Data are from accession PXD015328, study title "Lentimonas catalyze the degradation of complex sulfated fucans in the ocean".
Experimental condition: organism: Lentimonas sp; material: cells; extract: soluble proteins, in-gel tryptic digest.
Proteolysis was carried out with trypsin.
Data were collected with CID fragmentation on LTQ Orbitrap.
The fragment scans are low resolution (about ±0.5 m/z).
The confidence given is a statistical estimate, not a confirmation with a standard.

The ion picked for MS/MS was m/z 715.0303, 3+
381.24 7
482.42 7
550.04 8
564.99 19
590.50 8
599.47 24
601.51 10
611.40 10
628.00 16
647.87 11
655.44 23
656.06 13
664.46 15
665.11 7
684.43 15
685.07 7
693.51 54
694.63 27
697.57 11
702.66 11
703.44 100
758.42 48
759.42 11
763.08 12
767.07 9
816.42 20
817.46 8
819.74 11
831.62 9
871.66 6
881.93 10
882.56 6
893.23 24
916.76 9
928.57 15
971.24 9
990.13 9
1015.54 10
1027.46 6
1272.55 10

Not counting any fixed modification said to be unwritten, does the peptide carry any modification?
Yes (oxidation on M5).

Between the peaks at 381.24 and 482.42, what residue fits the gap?
That is a gap of 101.18, so it matches threonine (T) (residue mass 101.05).

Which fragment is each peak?
y3 = 381.24; y4 = 482.42; y10-H2O^2+ = 550.04; b11^2+ = 564.99; b12-H2O^2+ = 599.47; b6 = 601.51; y5 = 611.40; b13-H2O^2+ = 628.00; y12-H2O^2+ = 655.44; y12^2+ = 664.46; b7-H2O or b14-H2O^2+ = 684.43; b14^2+ = 693.51; b7 = 702.66; y6 = 758.42; y6 isotope = 759.42; y14-H2O^2+ = 763.08; b15^2+ = 767.07; b8 = 816.42; b8 isotope = 817.46; b16^2+ = 831.62; y7 = 871.66; b17^2+ = 881.93; y16-H2O^2+ = 893.23; b18-H2O^2+ = 916.76; y8 = 928.57; y18-H2O^2+ = 971.24; b19-H2O^2+ = 990.13; y9 = 1015.54; b10 = 1027.46; b13 = 1272.55

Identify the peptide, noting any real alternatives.
IAGVM[+15.9949]ITNPNTSGIFETSFK (99%)

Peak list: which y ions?
y3, y4, y5, y6, y7, y8, y9 and y12.

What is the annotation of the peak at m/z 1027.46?
Identity of m/z 1027.46: b10 - the first 10 residues (IAGVMITNPN), charge 1+.